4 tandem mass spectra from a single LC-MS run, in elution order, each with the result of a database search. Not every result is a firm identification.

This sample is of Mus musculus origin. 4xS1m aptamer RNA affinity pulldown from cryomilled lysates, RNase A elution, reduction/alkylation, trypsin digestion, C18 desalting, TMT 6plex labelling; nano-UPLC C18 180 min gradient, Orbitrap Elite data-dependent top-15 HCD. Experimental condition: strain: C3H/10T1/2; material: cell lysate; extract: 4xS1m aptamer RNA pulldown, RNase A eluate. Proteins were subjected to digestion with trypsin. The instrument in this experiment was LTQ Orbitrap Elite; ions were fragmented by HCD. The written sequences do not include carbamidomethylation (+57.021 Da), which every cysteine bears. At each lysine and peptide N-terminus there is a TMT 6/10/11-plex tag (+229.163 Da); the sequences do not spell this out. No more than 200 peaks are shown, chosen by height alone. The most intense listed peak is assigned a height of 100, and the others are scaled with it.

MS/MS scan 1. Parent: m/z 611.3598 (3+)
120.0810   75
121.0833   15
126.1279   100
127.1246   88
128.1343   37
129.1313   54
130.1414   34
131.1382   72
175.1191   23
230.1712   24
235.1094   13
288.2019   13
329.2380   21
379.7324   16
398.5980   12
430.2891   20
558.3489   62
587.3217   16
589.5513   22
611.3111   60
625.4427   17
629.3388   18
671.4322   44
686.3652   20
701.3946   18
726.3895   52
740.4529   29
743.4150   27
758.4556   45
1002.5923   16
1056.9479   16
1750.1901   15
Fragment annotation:
120.08 → immonium F
121.08 → immonium F isotope
126.13 → reporter
127.12 → reporter
128.13 → reporter
129.13 → reporter
130.14 → reporter
131.14 → reporter
175.12 → y1
230.17 → tag ion
235.11 → internal SF
288.20 → y2
329.24 → b1
430.29 → b2
558.35 → b4
629.34 → y5-NH3
671.43 → b5
726.39 → y6-NH3
740.45 → b6-H2O
743.42 → y6
758.46 → b6
ID: VTAGISFAIPSDRLR, probability 98%
Molecular formula: C79[13C]4H139N22[15N]O23
Explained intensity: 79%

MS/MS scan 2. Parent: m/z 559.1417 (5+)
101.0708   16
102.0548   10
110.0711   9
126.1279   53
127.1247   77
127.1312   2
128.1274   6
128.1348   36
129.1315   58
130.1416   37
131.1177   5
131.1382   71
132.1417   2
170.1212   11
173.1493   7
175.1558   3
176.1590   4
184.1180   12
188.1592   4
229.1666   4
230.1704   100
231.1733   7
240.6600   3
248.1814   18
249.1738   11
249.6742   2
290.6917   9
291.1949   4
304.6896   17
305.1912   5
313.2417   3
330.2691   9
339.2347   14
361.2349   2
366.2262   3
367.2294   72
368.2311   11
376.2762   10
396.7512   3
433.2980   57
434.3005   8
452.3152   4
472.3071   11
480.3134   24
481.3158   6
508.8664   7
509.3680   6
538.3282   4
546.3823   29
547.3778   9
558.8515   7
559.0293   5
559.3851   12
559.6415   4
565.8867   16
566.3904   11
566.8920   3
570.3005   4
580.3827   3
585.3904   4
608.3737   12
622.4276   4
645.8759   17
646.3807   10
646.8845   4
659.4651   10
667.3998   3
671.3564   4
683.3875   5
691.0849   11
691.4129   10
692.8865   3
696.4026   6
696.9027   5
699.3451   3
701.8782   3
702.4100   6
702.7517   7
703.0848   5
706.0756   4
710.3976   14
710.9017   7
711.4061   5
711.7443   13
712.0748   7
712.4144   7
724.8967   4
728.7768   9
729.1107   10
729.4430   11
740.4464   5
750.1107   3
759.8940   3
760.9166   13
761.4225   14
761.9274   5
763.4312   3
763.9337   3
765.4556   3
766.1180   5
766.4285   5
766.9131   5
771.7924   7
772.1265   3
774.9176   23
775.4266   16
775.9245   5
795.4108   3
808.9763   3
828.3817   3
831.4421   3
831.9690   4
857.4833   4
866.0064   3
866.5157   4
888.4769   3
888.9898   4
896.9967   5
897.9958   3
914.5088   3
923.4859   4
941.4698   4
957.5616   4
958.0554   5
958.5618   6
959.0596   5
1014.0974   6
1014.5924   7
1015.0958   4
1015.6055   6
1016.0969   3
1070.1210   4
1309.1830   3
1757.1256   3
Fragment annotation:
101.07 → immonium Q
102.05 → immonium E
110.07 → immonium H
126.13 → reporter
127.12 → reporter
127.13 → reporter
128.13 → reporter
128.13 → reporter
129.13 → reporter
130.14 → reporter
131.14 → reporter
132.14 → reporter isotope
184.12 → b1++
230.17 → tag ion
231.17 → tag ion isotope
240.66 → b2++
304.69 → b3++
305.19 → b3++ isotope
339.23 → a1
361.23 → b4++
367.23 → b1
368.23 → b1 isotope
376.28 → y1
396.75 → b5++
433.30 → y2
434.30 → y2 isotope
452.32 → a2
472.31 → internal NK
480.31 → b2
481.32 → b2 isotope
508.87 → y5++
509.37 → y5++ isotope
546.38 → y3
565.89 → y6++
566.39 → y6++ isotope
566.89 → y6++ 2nd isotope
580.38 → a3
585.39 → internal LNK
608.37 → b3
622.43 → y7++
645.88 → b9++
646.38 → b9++ isotope
646.88 → b9++ 2nd isotope
659.47 → y4
667.40 → y13+++
691.08 → y14+++
691.41 → y14+++ isotope
701.88 → b10-NH3++
710.40 → b10++
710.90 → b10++ isotope
711.41 → b10++ 2nd isotope
711.74 → b14+++
712.07 → b14+++ isotope
712.41 → b14+++ 2nd isotope
728.78 → y15+++
729.11 → y15+++ isotope
729.44 → y15+++ 2nd isotope
774.92 → b11++
808.98 → y10++
857.48 → y11-NH3++
866.01 → y11++
866.52 → y11++ isotope
888.48 → b13++
ID: HLQLAIRNDEELNKLLGK, probability 99%
Molecular formula: C116[13C]12H218N31[15N]3O34
Explained intensity: 73%

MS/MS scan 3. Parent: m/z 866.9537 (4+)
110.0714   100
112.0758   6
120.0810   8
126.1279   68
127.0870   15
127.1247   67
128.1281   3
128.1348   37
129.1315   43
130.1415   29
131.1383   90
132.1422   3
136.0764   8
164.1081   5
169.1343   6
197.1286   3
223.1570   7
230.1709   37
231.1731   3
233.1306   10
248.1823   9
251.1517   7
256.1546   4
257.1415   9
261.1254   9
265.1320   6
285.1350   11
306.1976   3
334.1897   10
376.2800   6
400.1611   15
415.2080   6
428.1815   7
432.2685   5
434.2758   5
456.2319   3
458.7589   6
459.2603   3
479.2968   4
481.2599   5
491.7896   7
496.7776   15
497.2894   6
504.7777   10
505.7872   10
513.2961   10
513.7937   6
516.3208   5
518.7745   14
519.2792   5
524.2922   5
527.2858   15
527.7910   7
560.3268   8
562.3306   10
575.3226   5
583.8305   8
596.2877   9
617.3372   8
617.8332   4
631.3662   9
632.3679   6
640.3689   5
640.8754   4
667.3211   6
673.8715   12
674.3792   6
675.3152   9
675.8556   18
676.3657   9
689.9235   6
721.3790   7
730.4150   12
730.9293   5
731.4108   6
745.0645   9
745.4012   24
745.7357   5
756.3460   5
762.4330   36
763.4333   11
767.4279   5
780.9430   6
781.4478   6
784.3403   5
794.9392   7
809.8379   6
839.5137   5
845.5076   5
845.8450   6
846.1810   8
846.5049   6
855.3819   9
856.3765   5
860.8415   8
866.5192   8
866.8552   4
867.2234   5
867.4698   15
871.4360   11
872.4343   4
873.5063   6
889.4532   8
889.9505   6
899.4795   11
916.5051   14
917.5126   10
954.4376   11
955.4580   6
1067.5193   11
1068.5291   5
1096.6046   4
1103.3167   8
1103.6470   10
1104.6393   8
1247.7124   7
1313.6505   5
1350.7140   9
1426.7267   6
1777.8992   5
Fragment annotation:
120.08 → immonium F
126.13 → reporter
127.12 → reporter
128.13 → reporter
128.13 → reporter
129.13 → reporter
130.14 → reporter
131.14 → reporter
132.14 → reporter isotope
230.17 → tag ion
231.17 → tag ion isotope
497.29 → y6++
524.29 → b5++
617.34 → b6++
617.83 → b6++ isotope
673.87 → b7++
674.38 → b7++ isotope
675.86 → y9++
730.42 → b8++
794.94 → b9++
889.45 → y14++
889.95 → y14++ isotope
1350.71 → y9
1777.90 → y14
ID: DDTKEWLIEVPGSADPMEDQFAKR, probability 65%

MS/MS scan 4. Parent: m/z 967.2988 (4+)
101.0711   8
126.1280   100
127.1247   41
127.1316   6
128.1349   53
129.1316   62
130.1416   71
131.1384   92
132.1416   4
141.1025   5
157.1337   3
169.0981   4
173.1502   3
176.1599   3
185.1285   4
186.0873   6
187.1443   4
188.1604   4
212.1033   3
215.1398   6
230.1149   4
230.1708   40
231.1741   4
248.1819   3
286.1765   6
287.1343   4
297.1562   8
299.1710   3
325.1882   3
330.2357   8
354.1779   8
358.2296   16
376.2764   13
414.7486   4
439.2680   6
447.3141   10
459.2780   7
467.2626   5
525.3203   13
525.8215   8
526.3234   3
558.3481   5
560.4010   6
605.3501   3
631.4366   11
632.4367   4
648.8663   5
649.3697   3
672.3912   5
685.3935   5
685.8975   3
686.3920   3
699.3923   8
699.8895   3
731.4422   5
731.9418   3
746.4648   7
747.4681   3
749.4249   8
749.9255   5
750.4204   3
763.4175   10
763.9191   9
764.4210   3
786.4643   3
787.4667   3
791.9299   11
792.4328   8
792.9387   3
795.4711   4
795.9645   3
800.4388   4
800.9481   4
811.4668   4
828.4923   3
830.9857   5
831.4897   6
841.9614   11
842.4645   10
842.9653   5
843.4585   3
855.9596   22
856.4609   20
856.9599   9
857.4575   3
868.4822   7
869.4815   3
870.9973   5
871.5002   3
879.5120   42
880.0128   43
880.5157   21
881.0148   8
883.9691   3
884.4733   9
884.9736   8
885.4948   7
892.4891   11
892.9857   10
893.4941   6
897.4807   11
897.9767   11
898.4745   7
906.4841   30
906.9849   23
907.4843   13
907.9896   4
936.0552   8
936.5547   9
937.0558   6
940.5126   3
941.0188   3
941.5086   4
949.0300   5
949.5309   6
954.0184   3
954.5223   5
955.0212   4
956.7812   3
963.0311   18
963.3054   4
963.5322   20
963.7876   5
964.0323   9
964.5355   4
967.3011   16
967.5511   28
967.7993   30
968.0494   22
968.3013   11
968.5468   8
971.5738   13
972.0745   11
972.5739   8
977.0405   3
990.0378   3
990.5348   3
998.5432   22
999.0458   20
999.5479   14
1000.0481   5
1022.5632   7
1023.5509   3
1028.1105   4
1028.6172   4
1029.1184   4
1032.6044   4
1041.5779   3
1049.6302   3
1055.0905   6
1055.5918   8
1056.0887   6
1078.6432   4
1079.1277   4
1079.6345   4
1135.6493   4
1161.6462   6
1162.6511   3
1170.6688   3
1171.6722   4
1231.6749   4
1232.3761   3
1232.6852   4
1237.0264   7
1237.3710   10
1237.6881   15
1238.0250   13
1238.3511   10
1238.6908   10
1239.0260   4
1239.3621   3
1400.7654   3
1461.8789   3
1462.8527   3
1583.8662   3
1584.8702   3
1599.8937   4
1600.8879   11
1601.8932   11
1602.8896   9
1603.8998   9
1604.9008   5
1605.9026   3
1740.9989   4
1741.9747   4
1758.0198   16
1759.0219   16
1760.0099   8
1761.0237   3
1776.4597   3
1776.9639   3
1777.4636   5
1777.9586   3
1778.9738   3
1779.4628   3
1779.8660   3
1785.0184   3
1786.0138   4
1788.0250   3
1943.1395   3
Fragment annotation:
101.07 → immonium Q
126.13 → reporter
127.12 → reporter
127.13 → reporter
128.13 → reporter
129.13 → reporter
130.14 → reporter
131.14 → reporter
132.14 → reporter isotope
141.10 → internal PA-CO
157.13 → internal IA-CO
169.10 → internal PA
185.13 → internal IA
186.09 → internal QG
187.14 → internal TI-CO
212.10 → internal GPG
215.14 → internal TI
230.11 → internal TQ
230.17 → tag ion
231.17 → tag ion isotope
286.18 → internal TIA
287.13 → internal TQG
297.16 → internal PAQ
299.17 → internal QGL
325.19 → internal GPGL
330.24 → a1
354.18 → internal PAQG
358.23 → b1
376.28 → y1
414.75 → b5++
447.31 → y2
459.28 → b2
467.26 → internal PAQGL
525.32 → y7++
525.82 → y7++ isotope
526.32 → y7++ 2nd isotope
558.35 → b3
560.40 → y3
605.35 → b10++
631.44 → y4
632.44 → y4 isotope
648.87 → b11++
649.37 → b11++ isotope
672.39 → b4
699.39 → b12++
699.89 → b12++ isotope
731.44 → y11++
731.94 → y11++ isotope
746.46 → y5
747.47 → y5 isotope
763.42 → b13++
763.92 → b13++ isotope
764.42 → b13++ 2nd isotope
786.46 → y12-H2O++
791.93 → b14++
792.43 → b14++ isotope
792.94 → b14++ 2nd isotope
795.47 → y12++
811.47 → b5-NH3
828.49 → b5
830.99 → y13++
831.49 → y13++ isotope
855.96 → b15++
856.46 → b15++ isotope
856.96 → b15++ 2nd isotope
857.46 → b15++ 3rd isotope
868.48 → b6-NH3
869.48 → b6-NH3 isotope
871.00 → y14-NH3++
871.50 → y14-NH3++ isotope
879.51 → y14++
880.01 → y14++ isotope
880.52 → y14++ 2nd isotope
881.01 → y14++ 3rd isotope
897.48 → b16-H2O++
897.98 → b16-H2O++ isotope
898.47 → b16-H2O++ 2nd isotope
906.48 → b16++
906.98 → b16++ isotope
907.48 → b16++ 2nd isotope
907.99 → b16++ 3rd isotope
936.06 → y15++
936.55 → y15++ isotope
937.06 → y15++ 2nd isotope
954.02 → b17-H2O++
954.52 → b17-NH3++
955.02 → b17-NH3++ isotope
963.03 → b17++
963.53 → b17++ isotope
964.03 → b17++ 2nd isotope
964.54 → b17++ 3rd isotope
967.30 → p++++
967.55 → p++++ isotope
967.80 → p++++ 2nd isotope
968.05 → p++++ 3rd isotope
971.57 → y16++
972.07 → y16++ isotope
972.57 → y16++ 2nd isotope
990.04 → b18-NH3++
990.53 → b18-NH3++ isotope
998.54 → b18++
999.05 → b18++ isotope
999.55 → b18++ 2nd isotope
1000.05 → b18++ 3rd isotope
1022.56 → b8-NH3
1028.11 → y17++
1028.62 → y17++ isotope
1029.12 → y17++ 2nd isotope
1032.60 → y7-NH3
1049.63 → y7
1055.09 → b19++
1055.59 → b19++ isotope
1056.09 → b19++ 2nd isotope
1078.64 → y18++
1135.65 → b9-NH3
1161.65 → y8-NH3
1162.65 → y8-NH3 isotope
1231.67 → b23++
1400.77 → b26-NH3++
1461.88 → y11
1741.00 → y14-NH3
1758.02 → y14
1759.02 → y14 isotope
ID: QTVNRGPGLGSTQGQTIALPAQGLIEFRDALAK, probability 99%
Molecular formula: C164[13C]8H287N47[15N]2O51
Explained intensity: 78%